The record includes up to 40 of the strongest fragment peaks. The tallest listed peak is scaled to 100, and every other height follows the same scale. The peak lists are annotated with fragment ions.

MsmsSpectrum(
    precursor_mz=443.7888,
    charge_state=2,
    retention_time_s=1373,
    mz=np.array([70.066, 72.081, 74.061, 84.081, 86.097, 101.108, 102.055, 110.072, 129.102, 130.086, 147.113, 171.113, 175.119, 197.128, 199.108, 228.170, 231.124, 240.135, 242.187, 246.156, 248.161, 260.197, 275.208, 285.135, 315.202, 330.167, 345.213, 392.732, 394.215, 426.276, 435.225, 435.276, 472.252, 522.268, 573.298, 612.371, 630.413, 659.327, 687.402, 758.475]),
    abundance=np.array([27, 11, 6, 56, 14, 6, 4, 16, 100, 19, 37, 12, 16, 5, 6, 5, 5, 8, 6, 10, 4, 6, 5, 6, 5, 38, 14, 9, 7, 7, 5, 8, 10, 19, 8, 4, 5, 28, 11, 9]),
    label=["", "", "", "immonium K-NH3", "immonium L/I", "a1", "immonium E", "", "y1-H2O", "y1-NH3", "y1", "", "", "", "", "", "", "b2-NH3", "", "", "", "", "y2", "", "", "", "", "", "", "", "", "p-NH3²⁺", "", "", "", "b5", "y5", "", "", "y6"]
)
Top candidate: KQEILKK (0.70) / KQEIIKK (0.25)
The sequence fits with Ile and with Leu.

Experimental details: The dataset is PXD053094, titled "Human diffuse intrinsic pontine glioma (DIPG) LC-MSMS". The sample was prepared from Homo sapiens. The sample: material: anti-Flag immunoprecipitate from whole-cell lysate; extract: Flag affinity pull-down, SDS-PAGE gel bands. Digestion was done with trypsin. Fragmentation by HCD; spectra measured on Q Exactive HF.